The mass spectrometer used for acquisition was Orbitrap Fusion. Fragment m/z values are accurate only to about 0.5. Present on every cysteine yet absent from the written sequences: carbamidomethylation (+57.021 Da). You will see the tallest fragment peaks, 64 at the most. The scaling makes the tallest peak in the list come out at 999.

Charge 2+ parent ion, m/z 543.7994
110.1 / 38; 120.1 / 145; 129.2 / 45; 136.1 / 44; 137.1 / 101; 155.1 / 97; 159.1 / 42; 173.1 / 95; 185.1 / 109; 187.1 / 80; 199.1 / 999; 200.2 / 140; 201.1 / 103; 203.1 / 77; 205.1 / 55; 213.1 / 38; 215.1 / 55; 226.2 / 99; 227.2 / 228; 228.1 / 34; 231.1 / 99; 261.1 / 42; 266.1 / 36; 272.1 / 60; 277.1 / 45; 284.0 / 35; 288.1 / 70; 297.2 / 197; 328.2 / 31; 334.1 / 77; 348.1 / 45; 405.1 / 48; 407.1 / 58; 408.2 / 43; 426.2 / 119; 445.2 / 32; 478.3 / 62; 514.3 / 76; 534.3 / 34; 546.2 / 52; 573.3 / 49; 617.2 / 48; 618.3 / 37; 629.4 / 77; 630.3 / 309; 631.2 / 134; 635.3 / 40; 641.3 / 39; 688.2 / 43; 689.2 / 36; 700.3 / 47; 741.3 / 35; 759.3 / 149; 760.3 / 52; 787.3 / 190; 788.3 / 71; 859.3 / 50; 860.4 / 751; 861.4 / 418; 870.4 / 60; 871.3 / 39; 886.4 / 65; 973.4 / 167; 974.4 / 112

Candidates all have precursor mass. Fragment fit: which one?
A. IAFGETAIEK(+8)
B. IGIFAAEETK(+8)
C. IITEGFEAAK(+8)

C. The b and y ion matches total 4 for A, 6 for B and 12 for C.

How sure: confident, 99%
Matched peaks:
mz,ion
199.1,a2
860.4,y8
630.3,y6
227.2,b2
297.2,y3
973.4,y9
759.3,y7
120.1,imm. F
631.2,y6 M+1
426.2,y4
974.4,y9 M+1
137.1,y1-H2O
226.2,y2
155.1,y1
514.3,b5
760.3,y7 M+1
573.3,y5
741.3,y7-H2O
328.2,b3